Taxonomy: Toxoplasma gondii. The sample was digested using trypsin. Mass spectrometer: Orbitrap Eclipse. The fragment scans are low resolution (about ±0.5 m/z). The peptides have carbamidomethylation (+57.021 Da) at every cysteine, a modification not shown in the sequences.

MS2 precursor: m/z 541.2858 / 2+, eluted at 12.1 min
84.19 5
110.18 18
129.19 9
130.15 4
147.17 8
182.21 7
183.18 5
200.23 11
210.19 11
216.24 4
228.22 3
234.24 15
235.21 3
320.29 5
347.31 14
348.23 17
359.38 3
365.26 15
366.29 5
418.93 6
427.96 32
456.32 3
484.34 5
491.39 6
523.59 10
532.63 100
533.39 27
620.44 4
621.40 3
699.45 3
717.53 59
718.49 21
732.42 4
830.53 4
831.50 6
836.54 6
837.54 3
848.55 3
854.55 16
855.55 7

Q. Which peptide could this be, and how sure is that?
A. QVHPETGVSK
Match probability: 99%
Also possible: n/a

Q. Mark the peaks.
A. 110.18 -> immonium H, 129.19 -> y1-H2O, 147.17 -> y1, 200.23 -> a2, 210.19 -> b2-H2O, 216.24 -> y2-H2O, 228.22 -> b2, 234.24 -> y2, 347.31 -> b3-H2O, 348.23 -> b3-NH3, 359.38 -> y7(2+), 365.26 -> b3, 366.29 -> b3+i, 427.96 -> y8(2+), 491.39 -> y5, 532.63 -> prec-H2O(2+), 620.44 -> y6, 699.45 -> y7-H2O, 717.53 -> y7, 718.49 -> y7+i, 732.42 -> b7-NH3, 830.53 -> b8-H2O, 831.50 -> b8-NH3, 836.54 -> y8-H2O, 848.55 -> b8, 854.55 -> y8, 855.55 -> y8+i

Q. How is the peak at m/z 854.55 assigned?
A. Peak at m/z 854.55, assigned y8: the last 8 residues (HPETGVSK), charge 1+.

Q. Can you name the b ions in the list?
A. b2, b3 and b8.